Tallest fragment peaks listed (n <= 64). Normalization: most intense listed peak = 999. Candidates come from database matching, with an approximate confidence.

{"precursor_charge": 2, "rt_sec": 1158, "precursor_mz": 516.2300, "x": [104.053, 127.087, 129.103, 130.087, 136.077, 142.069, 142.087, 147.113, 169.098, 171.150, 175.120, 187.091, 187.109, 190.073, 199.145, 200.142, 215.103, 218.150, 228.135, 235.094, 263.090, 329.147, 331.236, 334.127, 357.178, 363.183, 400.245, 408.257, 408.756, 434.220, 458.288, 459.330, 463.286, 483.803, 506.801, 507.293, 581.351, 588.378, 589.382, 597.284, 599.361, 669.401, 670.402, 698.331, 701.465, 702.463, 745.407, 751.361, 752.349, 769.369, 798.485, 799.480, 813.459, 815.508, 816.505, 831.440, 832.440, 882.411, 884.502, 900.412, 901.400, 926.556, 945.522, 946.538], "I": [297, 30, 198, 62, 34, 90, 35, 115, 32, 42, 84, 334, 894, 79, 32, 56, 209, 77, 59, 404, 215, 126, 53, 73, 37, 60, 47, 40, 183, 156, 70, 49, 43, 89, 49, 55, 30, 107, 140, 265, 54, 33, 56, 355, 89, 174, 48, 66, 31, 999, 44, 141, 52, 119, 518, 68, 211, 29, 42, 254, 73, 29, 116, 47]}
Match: MMATYAMGR
Conf.: near certain, 99%
Molecular formula: C42H70N12O12S3
Monoisotopic mass: 1030.4398 Da
Matched intensity: 38%
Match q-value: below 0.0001
Protein's organism: Nitratidesulfovibrio vulgaris
Order taken from the database: M7-G8
Peaks accounted for: 175.12 -> y(1) | 363.18 -> y(3) | 434.22 -> y(4) | 597.28 -> y(5) | 698.33 -> y(6) | 769.37 -> y(7) | 900.41 -> y(8) | 263.09 -> b(2) | 334.13 -> b(3) | 751.36 -> y(7)-H2O | 752.35 -> y(7)-NH3 | 235.09 -> a(2) | 104.05 -> Imm-M | 136.08 -> Imm-Y
Likely co-fragmented peptide: DVNLEKLAK/2 at m/z 515.30, with 147.11 -> y(1) | 215.10 -> b(2) | 218.15 -> y(2) | 329.15 -> b(3) | 331.24 -> y(3) | 459.33 -> y(4) | 588.38 -> y(5) | 815.51 -> y(7)

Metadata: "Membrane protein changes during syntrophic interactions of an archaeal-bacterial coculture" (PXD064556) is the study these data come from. Species in the dataset: Nitratidesulfovibrio vulgaris str. Hildenborough and Methanococcus maripaludis S2. Digestion of the proteins employed trypsin. Instrument: Orbitrap Exploris 480 (fragmentation by HCD).